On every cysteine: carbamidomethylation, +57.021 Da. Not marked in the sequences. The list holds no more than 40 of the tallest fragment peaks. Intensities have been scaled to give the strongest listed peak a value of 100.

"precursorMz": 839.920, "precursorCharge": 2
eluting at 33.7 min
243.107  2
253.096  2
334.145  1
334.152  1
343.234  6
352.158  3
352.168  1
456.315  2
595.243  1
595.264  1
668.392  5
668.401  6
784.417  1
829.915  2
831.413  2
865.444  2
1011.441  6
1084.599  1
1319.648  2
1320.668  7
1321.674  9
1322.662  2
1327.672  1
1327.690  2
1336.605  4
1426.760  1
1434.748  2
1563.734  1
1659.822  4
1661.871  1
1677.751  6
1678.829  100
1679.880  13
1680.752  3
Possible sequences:
1) HN[+0.9840]VGADTSLDPDIPVK [fairly high, 90%]
Mods: deamidation on N2
Elemental formula: C72H115N19O27
Calculated monoisotopic mass: 1677.8210 Da
Precursor neutral mass: 1677.825 Da
Fragment matches: 253.096: b2; 334.152: b3-18; 343.234: y3; 352.158: b3; 456.315: y4; 595.243: b6; 668.401: y6; 831.413: precursor-17^2; 1011.441: b10; 1084.599: y10; 1327.672: y13; 1336.605: b13; 1426.760: y14; 1678.829: precursor

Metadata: The sample material stems from Chryseobacterium nematophagum. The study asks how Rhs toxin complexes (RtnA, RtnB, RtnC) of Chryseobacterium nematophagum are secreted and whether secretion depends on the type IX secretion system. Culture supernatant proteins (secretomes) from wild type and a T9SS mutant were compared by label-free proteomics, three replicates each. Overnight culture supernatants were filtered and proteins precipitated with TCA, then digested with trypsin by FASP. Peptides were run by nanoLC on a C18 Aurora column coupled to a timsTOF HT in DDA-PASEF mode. Sample conditions: material: culture supernatant (secreted proteins); genotype: wild type; time: overnight culture; extract: TCA precipitation. The protease here was trypsin. The peptides were measured on timsTOF HT.